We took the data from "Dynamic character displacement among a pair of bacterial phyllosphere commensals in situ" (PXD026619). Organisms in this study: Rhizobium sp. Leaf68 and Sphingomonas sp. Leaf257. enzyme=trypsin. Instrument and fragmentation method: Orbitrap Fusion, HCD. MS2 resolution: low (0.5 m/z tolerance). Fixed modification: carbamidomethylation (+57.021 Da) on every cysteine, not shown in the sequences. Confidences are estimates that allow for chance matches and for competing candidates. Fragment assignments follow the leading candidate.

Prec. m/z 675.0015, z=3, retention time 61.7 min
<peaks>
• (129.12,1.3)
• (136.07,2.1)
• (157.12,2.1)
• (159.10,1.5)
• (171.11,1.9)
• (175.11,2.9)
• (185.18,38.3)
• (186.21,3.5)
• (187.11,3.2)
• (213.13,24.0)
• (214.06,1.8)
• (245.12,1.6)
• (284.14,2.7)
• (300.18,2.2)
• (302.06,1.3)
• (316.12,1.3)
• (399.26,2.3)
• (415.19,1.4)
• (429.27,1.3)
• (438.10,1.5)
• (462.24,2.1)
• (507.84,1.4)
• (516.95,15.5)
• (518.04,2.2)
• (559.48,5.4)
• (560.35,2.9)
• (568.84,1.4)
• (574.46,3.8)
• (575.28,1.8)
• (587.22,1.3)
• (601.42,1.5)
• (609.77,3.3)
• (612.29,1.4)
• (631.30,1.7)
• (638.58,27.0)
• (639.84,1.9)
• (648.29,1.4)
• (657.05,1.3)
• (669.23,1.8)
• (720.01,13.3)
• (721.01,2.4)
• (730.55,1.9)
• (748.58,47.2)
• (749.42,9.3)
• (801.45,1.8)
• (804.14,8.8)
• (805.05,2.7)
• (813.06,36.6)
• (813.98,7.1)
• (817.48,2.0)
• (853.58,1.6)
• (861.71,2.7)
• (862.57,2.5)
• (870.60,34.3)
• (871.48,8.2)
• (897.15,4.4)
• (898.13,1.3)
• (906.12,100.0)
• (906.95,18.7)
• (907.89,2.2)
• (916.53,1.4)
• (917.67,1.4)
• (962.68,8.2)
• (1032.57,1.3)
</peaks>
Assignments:
mz,ion
175.11,y1
462.24,y3
516.95,y9++
609.77,y11++
638.58,y12++
720.01,y13++
748.58,y14++
813.06,y15++
870.60,y16++
906.12,y17++
962.68,y18++
213.13,b2
284.14,b3
399.26,b4
157.12,y1-H2O
817.48,y7-NH3
804.14,y15-H2O++
185.18,a2
136.07,imm(Y)
Likeliest peptide: VLADEGYGADVVSVGEMRR (confidence 99%)
Modified residues: none
Chemical formula: C85H139N25O30S
Calculated monoisotopic mass: 2021.9840 Da
Precursor error: -0.7 ppm
Explained intensity: 75%
Protein: Diaminopimelate decarboxylase (lysA, A0A147HWL6)
Residues: 71-89
Measured neutral mass: 2021.983 Da
Order taken from the database: A9-D10, V11-E16, M17-R18